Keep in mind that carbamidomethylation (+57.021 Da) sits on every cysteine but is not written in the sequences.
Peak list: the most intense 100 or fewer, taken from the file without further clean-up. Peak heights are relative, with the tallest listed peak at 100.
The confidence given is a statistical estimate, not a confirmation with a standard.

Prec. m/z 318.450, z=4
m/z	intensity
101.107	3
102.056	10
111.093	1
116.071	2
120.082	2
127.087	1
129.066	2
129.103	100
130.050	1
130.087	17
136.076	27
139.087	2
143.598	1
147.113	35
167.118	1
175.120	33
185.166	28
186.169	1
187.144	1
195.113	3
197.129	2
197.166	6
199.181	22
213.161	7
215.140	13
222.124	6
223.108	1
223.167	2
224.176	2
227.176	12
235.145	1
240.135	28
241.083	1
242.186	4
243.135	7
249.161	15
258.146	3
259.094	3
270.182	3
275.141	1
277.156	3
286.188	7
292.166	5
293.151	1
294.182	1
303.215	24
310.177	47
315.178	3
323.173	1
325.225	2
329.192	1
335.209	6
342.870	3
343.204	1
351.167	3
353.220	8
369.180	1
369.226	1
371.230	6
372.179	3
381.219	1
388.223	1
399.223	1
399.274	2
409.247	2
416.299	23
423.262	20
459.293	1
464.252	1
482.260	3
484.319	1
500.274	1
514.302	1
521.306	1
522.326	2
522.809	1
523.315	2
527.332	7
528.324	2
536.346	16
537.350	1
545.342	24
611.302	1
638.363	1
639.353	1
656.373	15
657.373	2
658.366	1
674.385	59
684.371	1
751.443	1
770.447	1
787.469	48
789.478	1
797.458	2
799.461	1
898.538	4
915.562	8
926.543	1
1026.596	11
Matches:
1. LIEKIEEIKR [99%]
PTMs: none | Formula: C57H103N15O17 | Matched intensity: 42% | Bond coverage: 8 of 9 | Measured neutral mass: 1269.771 Da | Order not fixed by the main ion series: none
Fragment matches: Imm-K = 101.107, Imm-E = 102.056, y2-NH3^2+ = 143.598, y1 = 175.120, a2 = 199.181, b2 = 227.176, y2-NH3 = 286.188, y2 = 303.215, int IEK-H2O = 353.220, int IEK = 371.230, int IEE = 372.179, y3-NH3 = 399.274, y3 = 416.299, b4 = 484.319, int EKIE = 500.274, y8^2+ = 522.809, y4-H2O = 527.332, y4 = 545.342, y5-H2O = 656.373, y5-H2O M+1 = 657.373, y5 = 674.385, y6-NH3 = 770.447, y6 = 787.469, y7-NH3 = 898.538, y7 = 915.562, y8-H2O = 1026.596

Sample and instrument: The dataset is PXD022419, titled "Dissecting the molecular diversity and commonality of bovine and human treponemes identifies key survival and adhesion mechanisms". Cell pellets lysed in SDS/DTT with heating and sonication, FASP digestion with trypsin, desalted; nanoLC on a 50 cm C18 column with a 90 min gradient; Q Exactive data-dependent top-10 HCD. Conditions of this sample: material: cell pellet. The enzyme used for digestion was trypsin. MS/MS acquired on Q Exactive.